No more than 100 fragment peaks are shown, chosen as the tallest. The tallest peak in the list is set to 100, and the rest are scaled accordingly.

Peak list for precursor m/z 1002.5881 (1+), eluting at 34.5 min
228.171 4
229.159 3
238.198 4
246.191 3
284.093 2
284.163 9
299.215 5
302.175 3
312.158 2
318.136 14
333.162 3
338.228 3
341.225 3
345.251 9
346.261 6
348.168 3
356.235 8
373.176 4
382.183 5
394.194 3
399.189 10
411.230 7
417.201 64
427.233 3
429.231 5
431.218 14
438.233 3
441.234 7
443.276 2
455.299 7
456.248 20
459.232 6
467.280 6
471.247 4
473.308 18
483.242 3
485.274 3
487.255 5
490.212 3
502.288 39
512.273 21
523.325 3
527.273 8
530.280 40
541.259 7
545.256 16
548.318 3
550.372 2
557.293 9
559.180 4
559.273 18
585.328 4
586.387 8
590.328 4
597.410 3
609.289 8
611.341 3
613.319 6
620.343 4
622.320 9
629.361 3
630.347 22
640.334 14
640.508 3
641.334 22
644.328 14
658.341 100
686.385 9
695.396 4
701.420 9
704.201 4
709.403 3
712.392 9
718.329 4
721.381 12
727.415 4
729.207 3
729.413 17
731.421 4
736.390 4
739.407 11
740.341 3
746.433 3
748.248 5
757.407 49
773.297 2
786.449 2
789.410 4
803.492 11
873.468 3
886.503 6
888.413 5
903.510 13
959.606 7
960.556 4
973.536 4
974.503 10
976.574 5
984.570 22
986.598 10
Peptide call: VTTDIQVKV - 99%
Monoisotopic mass: 1001.5757 Da; Mass error: +5.1 ppm; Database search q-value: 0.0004; Protein match: Transcription elongation factor SPT5 (SUPT5H, O00267); Species: Homo sapiens; Neutral mass: 1001.581 Da; Order not shown by the fragments: K8-V9
Identified fragments: 228.17 [y2-H2O], 302.18 [b3], 345.25 [y3], 356.24 [internal-QVK], 399.19 [b4-H2O], 417.20 [b4], 431.22 [internal-TTDI], 455.30 [y4-H2O], 456.25 [internal-DIQV], 473.31 [y4], 502.29 [a5], 512.27 [b5-H2O], 530.28 [b5], 586.39 [y5], 630.35 [a6], 640.33 [b6-H2O], 658.34 [b6], 701.42 [y6], 729.41 [a7], 739.41 [b7-H2O], 757.41 [b7], 886.50 [y8-NH3], 903.51 [y8], 984.57 [precursor-H2O]

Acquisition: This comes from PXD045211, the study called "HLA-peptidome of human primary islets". The sample analysed here came from Homo sapiens. Sample details: material: pancreatic islets; clinical group: non-diabetic donor; treatment: none (untreated); extract: HLA class I-bound peptides (W6/32 immunoprecipitation). These peptides were analyzed without prior protease digestion. Which instrument? timsTOF SCP.